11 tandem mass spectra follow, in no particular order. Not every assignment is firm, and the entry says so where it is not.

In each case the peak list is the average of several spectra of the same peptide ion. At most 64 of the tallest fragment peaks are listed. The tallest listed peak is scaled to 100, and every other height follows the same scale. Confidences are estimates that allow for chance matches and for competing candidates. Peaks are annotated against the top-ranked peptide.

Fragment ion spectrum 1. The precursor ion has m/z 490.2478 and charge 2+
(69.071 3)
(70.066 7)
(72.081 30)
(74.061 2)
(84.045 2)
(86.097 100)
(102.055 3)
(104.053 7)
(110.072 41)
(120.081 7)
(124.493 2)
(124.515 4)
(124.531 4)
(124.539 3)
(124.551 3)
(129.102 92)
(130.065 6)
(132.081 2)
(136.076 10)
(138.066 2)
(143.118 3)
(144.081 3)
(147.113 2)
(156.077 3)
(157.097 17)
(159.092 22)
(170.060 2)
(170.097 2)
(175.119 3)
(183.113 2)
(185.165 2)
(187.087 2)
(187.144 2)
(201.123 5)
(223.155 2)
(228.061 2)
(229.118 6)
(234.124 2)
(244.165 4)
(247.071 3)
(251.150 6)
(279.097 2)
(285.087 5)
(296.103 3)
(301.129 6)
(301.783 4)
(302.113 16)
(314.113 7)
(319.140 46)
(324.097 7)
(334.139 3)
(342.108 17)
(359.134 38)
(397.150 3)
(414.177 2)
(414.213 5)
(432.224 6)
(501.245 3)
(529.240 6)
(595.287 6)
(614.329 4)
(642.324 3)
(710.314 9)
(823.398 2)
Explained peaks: 319.140: y2, 432.224: y3, 595.287: y4, 710.314: y5, 823.398: y6, 157.097: b2, 301.129: y2-H2O, 414.213: y3-H2O, 129.102: a2, 201.123: internal ID-CO, 223.155: internal LH-CO, 229.118: internal ID, 251.150: internal LH, 279.097: internal DY, 529.240: internal DYLH, 72.081: immonium V, 86.097: immonium L/I, 110.072: immonium H, 136.076: immonium Y
First choice: GVIDYLHY (confidence 99%)
Intensity explained: 63%
Source protein: Xaa-Pro dipeptidase (pepQ, P21165)
Location: 150-157
Residues the ladder does not order: G1-V2, H7-Y8

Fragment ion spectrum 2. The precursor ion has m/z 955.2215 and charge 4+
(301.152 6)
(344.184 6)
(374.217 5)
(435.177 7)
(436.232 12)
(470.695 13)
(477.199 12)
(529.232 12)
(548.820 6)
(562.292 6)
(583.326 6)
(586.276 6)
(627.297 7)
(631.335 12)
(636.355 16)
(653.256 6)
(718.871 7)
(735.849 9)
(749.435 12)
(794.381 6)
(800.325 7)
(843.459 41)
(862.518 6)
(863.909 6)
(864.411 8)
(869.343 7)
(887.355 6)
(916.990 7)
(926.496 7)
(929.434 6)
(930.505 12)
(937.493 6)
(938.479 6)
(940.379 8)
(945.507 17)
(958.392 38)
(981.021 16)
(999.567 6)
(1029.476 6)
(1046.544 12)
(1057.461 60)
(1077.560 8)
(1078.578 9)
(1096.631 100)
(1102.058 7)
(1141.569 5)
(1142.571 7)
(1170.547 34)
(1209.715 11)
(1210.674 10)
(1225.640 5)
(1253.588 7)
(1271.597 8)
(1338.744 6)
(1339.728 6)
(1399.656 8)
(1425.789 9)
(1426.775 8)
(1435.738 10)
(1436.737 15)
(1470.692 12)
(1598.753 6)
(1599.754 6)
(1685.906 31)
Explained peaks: 436.232: y4, 636.355: y6, 749.435: y7, 862.518: y8, 1096.631: y10, 548.820: y10++, 1209.715: y11, 1425.789: y13, 1685.906: y15, 843.459: y15++, 916.990: y16++, 945.507: y17++, 981.021: y18++, 1046.544: y19++, 653.256: b6, 800.325: b7, 887.355: b8, 958.392: b9, 1057.461: b10, 529.232: b10++, 1170.547: b11, 1271.597: b12, 1399.656: b13, 1470.692: b14, 735.849: b14++, 1598.753: b15, 863.909: b16++, 929.434: b17++, 1102.058: y20-NH3++, 869.343: b8-H2O, 435.177: b8-H2O++, 940.379: b9-H2O, 470.695: b9-H2O++, 1253.588: b12-H2O, 627.297: b12-H2O++, 1029.476: a10, 301.152: internal TQA, 477.199: internal PYSE, 864.411: b16++ isotope, 1426.775: y13 isotope, 1599.754: b15 isotope
First choice: HLDGDDFSAVITQAQQMAGFPYSEIPHLITVGFGR (confidence 99%)
Intensity explained: 78%
Source protein: Hydroxylamine reductase (hcp, P75825)
Location: 343-377
Residues the ladder does not order: H1-D6, P21-Y22, S23-E24, P26-H27, T30-V31, G32-R35

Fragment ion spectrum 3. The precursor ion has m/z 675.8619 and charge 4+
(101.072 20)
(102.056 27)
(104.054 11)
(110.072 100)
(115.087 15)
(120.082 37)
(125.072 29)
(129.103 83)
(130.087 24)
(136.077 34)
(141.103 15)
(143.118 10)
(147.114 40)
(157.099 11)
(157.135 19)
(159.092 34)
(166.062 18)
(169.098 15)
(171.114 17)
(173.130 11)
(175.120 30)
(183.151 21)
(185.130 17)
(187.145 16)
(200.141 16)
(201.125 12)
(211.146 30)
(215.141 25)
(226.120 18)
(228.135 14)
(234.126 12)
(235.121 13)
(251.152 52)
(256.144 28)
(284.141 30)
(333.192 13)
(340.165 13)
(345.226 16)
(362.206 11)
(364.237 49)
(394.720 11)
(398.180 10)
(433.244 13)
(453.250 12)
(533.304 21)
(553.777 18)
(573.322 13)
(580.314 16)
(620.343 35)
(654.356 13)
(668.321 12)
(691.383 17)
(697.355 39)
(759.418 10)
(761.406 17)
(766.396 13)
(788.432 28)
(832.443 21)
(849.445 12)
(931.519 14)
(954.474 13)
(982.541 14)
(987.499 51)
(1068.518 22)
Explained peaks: 147.114: y1, 982.541: y8, 987.499: b18++, 129.103: y1-H2O, 130.087: y1-NH3, 573.322: y4-NH3, 101.072: immonium Q, 102.056: immonium E, 110.072: immonium H, 159.092: immonium W
First choice: HVELPAWQQLKTEASAALHEWKK (confidence 60%); alternatively anything else (confidence 40%)

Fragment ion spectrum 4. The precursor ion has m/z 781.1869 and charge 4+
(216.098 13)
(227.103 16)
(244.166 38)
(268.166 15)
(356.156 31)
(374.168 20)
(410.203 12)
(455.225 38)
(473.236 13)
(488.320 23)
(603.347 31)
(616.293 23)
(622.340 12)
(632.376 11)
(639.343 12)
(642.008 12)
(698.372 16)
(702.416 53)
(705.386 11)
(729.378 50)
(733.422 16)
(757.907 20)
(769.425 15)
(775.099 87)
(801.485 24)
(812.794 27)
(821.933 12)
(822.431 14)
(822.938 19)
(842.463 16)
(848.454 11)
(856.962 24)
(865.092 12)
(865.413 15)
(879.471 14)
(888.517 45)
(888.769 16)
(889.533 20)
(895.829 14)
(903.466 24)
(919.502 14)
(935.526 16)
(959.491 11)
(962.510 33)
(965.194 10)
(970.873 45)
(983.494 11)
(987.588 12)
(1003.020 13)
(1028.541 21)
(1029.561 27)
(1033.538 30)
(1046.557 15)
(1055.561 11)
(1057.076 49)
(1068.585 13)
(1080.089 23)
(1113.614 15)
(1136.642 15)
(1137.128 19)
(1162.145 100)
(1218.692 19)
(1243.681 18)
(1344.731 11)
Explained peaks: 632.376: y5, 733.422: y6, 919.502: y7, 1033.538: y8, 1243.681: y10, 622.340: y10++, 1344.731: y11, 822.938: y14++, 879.471: y15++, 1057.076: y19++, 1113.614: y20++, 1162.145: y21++, 775.099: y21+++, 1218.692: y22++, 812.794: y22+++, 268.166: internal PIG
First choice: GTN[+0.9840]TVIVLPIGIGQLGKDTPINWTTKVER (confidence 90%)
Intensity explained: 31%
Source protein: Probable L,D-transpeptidase YbiS (ybiS, P0AAX8)
Location: 116-144
Residues the ladder does not order: G1-V7, G11-Q14, G16-D18, P20-I21, T25-R29

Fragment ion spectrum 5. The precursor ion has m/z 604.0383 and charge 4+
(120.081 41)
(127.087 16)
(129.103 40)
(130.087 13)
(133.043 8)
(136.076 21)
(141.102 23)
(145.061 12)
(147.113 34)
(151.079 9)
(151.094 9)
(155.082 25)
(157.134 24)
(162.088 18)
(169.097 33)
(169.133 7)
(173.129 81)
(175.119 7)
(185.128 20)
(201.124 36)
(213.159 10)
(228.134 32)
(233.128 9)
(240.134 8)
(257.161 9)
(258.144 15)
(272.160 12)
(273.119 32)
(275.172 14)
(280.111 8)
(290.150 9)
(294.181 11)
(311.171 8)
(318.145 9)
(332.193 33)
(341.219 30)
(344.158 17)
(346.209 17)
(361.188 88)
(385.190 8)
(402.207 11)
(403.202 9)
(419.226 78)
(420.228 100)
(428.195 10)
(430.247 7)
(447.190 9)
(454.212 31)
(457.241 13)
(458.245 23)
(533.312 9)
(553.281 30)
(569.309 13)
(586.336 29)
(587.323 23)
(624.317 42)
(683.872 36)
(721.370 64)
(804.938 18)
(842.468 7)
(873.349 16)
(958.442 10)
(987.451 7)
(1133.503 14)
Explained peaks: 147.113: y1, 294.181: y2, 454.212: y3, 553.281: y4, 624.317: y5, 721.370: y6, 361.188: y6++, 155.082: b2, 318.145: b3, 447.190: b4, 129.103: y1-H2O, 130.087: y1-NH3, 127.087: a2, 290.150: a3, 428.195: internal PAVC[+57.0215], 120.081: immonium F, 133.043: immonium C(cam), 136.076: immonium Y
First choice: GPYEFIC[+57.0215]TGRPDEGIPAVC[+57.0215]FK (confidence 90%)
Intensity explained: 34%
Residues the ladder does not order: G1-P2, F5-I15

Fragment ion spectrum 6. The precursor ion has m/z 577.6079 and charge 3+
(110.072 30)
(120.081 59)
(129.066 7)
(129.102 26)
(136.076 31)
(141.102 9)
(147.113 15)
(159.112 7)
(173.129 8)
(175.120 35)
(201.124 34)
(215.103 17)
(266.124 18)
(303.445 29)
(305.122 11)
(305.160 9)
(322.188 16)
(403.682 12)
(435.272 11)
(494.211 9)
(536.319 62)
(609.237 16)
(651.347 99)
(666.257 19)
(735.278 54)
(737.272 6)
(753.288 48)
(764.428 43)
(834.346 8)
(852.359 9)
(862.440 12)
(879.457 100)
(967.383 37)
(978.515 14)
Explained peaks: 175.120: y1, 322.188: y2, 435.272: y3, 536.319: y4, 651.347: y5, 764.428: y6, 879.457: y7, 978.515: y8, 266.124: b2, 494.211: b4, 609.237: b5, 305.122: b5++, 666.257: b6, 753.288: b7, 852.359: b8, 967.383: b9, 305.160: y2-NH3, 862.440: y7-NH3, 735.278: b7-H2O, 834.346: b8-H2O, 215.103: internal VD, 110.072: immonium H, 120.081: immonium F
First choice: HQNNDGSVDIDTLFR (confidence 99%)
Intensity explained: 80%
Residues the ladder does not order: H1-Q2

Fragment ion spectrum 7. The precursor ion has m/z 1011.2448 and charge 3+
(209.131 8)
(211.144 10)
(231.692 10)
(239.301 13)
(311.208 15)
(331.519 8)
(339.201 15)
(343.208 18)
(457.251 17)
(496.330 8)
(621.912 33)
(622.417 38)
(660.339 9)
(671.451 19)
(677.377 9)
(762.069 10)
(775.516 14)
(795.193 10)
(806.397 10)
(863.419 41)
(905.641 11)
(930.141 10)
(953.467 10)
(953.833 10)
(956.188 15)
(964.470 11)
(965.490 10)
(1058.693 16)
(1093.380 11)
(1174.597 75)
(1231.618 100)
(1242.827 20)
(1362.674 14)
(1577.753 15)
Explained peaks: 343.208: y3, 457.251: y4, 806.397: y7, 863.419: y8, 964.470: y9, 1174.597: y11, 1231.618: y12, 1362.674: y13, 1577.753: y16, 339.201: b4, 775.516: b8, 1058.693: b11, 1242.827: b13, 311.208: a4, 211.144: internal PL
First choice: GPLAPLLIGLLIAVIGASMGPLTGFAMNPAR (confidence 90%)
Intensity explained: 61%
Source protein: Glycerol uptake facilitator protein (glpF, P0AER0)
Location: 176-206
Residues the ladder does not order: G1-A4, P5-I8, G9-L11, I12-A13, V14-I15, G16-S18, P21-L22, F25-M27, P29-R31

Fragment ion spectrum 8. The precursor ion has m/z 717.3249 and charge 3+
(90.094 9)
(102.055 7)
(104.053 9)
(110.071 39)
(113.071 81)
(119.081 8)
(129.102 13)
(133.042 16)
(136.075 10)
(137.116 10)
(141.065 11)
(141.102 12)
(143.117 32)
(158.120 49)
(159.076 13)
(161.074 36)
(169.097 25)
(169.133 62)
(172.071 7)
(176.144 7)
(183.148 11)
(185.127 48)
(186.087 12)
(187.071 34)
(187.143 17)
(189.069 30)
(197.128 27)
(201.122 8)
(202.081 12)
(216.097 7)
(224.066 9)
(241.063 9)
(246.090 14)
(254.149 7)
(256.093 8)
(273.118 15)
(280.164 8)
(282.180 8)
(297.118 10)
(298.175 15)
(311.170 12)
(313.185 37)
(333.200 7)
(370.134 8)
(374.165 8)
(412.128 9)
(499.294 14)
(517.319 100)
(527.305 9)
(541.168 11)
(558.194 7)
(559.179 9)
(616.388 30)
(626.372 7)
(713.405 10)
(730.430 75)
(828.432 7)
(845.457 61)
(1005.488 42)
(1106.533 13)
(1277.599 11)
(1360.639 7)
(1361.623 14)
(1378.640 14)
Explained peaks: 1005.488: y9, 1106.533: y10, 1277.599: y12, 1378.640: y13, 189.069: b2, 246.090: b3, 1360.639: y13-H2O, 1361.623: y13-NH3, 558.194: b6-H2O, 559.179: b6-NH3, 161.074: a2, 102.055: immonium E, 104.053: immonium M
First choice: GMGESNPVTGNTCDN[+0.9840]VKQRAA (confidence 90%)
Intensity explained: 17%
Source protein: Outer membrane protein A (ompA, P0A910)
Location: 299-319
Residues the ladder does not order: G1-M2, E4-V8, G10-N11, C13-A21

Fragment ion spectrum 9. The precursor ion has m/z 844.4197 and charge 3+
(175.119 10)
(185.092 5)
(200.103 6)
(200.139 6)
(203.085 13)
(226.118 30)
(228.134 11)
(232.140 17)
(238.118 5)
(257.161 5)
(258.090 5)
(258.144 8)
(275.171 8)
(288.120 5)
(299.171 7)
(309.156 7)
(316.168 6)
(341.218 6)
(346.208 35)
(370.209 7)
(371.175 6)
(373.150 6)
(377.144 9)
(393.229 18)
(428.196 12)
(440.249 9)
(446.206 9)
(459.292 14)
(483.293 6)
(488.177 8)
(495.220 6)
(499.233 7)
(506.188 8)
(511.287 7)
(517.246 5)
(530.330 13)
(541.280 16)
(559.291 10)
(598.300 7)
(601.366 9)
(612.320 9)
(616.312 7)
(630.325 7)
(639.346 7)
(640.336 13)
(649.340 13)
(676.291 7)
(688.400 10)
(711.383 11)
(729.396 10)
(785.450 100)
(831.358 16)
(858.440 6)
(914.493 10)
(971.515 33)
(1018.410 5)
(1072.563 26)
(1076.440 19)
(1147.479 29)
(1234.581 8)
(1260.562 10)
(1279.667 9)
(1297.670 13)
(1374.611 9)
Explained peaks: 275.171: y2, 346.208: y3, 459.292: y4, 530.330: y5, 601.366: y6, 688.400: y7, 785.450: y8, 393.229: y8++, 914.493: y9, 971.515: y10, 1072.563: y11, 1297.670: y13, 649.340: y13++, 228.134: b3, 446.206: b5, 559.291: b6, 630.325: b7, 729.396: b8, 858.440: b9, 1234.581: b12, 257.161: y2-H2O, 258.144: y2-NH3, 1279.667: y13-H2O, 640.336: y13-H2O++, 428.196: b5-H2O, 541.280: b6-H2O, 612.320: b7-H2O, 711.383: b8-H2O, 200.139: a3, 185.092: internal PS, 200.103: internal AQ, 226.118: internal PQ, 288.120: internal TGE, 316.168: internal MIA, 377.144: internal FND, 440.249: internal PSAAI, 506.188: internal EFND, 511.287: internal PSAAIA
First choice: GLGSMIAVEFNDPQTGEPSAAIAQK (confidence 99%)
Intensity explained: 69%
Source protein: 4-aminobutyrate aminotransferase PuuE (puuE, P50457)
Location: 349-373
Residues the ladder does not order: G1-G3, S4-M5, F10-D12, P13-Q14, Q24-K25

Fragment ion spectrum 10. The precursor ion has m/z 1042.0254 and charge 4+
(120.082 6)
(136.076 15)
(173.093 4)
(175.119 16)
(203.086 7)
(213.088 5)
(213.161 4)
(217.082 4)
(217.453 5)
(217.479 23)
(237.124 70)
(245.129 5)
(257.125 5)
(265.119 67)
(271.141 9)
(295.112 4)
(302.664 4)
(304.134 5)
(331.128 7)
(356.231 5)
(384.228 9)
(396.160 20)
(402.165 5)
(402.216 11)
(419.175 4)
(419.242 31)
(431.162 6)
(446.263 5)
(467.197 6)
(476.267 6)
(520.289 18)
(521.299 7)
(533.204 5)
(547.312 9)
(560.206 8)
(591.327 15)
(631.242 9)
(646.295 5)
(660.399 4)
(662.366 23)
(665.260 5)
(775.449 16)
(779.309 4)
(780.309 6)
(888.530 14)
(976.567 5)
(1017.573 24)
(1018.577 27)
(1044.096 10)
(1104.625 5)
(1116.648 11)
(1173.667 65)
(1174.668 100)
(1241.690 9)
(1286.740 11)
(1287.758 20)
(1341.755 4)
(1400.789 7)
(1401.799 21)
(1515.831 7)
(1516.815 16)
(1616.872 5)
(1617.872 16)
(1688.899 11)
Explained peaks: 175.119: y1, 419.242: y3, 520.289: y4, 591.327: y5, 662.366: y6, 775.449: y7, 888.530: y8, 1017.573: y9, 1116.648: y10, 1173.667: y11, 1286.740: y12, 1401.799: y13, 1516.815: y14, 1617.872: y15, 1688.899: y16, 402.216: y3-NH3, 120.082: immonium F, 136.076: immonium Y, 521.299: y4 isotope, 1018.577: y9 isotope
First choice: GTLGSLGGFSVTNNTQLGLTFTYM[+15.9949]ATDN[+0.9840]IGVELLAATPFR (confidence 60%); alternatively GTLGSLGGFSVTNN[+0.9840]TQLGLTFTYM[+15.9949]ATDNIGVELLAATPFR (confidence 15%); alternatively GTLGSLGGFSVTN[+0.9840]NTQLGLTFTYM[+15.9949]ATDNIGVELLAATPFR (confidence 15%)
Source protein: Outer membrane protein W (ompW, P0A915)
Location: 44-83

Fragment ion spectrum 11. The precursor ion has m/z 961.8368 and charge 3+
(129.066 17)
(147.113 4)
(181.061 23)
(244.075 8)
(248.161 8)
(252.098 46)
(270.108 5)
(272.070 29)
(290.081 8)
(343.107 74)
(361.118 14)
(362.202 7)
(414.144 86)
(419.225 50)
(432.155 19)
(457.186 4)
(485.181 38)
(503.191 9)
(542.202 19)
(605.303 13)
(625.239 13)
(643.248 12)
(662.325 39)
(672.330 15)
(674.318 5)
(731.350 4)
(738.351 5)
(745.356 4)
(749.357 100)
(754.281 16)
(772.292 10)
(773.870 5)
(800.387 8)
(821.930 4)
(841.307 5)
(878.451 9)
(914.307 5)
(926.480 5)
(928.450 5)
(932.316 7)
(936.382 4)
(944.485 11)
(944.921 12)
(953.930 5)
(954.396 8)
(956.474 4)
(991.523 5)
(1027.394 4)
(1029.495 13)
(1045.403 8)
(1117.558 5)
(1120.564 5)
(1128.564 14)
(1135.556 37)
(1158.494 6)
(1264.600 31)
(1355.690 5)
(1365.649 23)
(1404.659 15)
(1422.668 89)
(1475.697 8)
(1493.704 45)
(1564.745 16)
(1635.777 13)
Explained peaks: 672.330: y6, 800.387: y7, 928.450: y8, 1029.495: y9, 1128.564: y10, 1355.690: y12, 991.523: y19++, 821.930: b17++
First choice: GPQGTLYGKSAQGGIINIVTQQPDSTPR (confidence 90%)
Intensity explained: 6%
Residues the ladder does not order: G1-K9, S10-I16, P23-R28

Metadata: Biological source: Escherichia coli. Ions fragmented via HCD.